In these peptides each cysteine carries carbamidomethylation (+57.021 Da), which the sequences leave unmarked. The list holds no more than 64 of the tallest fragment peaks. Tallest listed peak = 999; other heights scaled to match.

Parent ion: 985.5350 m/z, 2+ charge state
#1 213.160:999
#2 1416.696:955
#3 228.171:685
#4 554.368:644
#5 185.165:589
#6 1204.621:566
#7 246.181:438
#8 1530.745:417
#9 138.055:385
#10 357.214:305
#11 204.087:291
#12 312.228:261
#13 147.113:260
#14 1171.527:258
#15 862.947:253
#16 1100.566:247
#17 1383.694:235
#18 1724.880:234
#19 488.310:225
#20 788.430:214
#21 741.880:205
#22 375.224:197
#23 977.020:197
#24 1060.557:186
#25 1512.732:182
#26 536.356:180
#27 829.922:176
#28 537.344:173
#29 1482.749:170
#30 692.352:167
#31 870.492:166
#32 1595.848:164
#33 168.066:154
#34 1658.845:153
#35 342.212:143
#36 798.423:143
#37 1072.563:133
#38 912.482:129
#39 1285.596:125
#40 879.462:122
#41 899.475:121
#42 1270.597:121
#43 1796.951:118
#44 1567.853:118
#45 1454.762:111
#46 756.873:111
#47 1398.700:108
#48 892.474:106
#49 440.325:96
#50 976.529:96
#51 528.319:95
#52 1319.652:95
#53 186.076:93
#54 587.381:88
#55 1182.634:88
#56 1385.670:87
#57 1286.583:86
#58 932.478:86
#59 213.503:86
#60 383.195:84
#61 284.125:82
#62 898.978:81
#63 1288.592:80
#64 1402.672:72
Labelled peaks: 147.11 y1 +K | 246.18 y2 +V | 375.22 y3 +E | 488.31 y4 +I | 587.38 y5 +V | 870.49 y8 +PGE | 1182.63 y12 | 1319.65 y13 +D[Cation:Na] | 1416.70 y14 +P | 1530.75 y15 +N | 1658.85 y16 +K | 829.92 y16(2+) | 879.46 y17(2+) +V | 213.16 b2 +VI | 312.23 b3 +V | 440.33 b4 +K | 554.37 b5 +N | 788.43 b7 +PD[Cation:Na] | 932.48 b9 +GS | 1100.57 b11 +PA | 1383.69 b14 +PGE | 692.35 b14(2+) | 1482.75 b15 +V | 741.88 b15(2+) | 1595.85 b16 +I | 798.42 b16(2+) | 1724.88 b17 +E | 862.95 b17(2+) | 912.48 b18(2+) +V | 228.17 y2-18 | 357.21 y3-18 | 1398.70 y14-18 | 1512.73 y15-18 | 756.87 y15-18(2+) | 536.36 b5-18 | 537.34 b5-17 | 185.17 a2 | 1454.76 a15 | 1567.85 a16 | 976.53 p-18(2+) | 977.02 p-17(2+) | 284.13 int. PGE | 342.21 int. VKN | 383.20 int. PGEV
Best candidate: VIVKNPDGSPAPGEVIEVK + a sodium ion in place of a proton (+21.982 Da) (site open), 90%
From protein: Alpha-2-macroglobulin (DPMN_107739, A0A9D4K7I7)
Taxon: Dreissena polymorpha
Precursor neutral mass: 1969.055 Da

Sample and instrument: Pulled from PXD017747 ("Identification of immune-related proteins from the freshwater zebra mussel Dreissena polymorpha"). Source organism: Dreissena polymorpha. The peptides come from proteins digested with trypsin. Run on Q Exactive HF.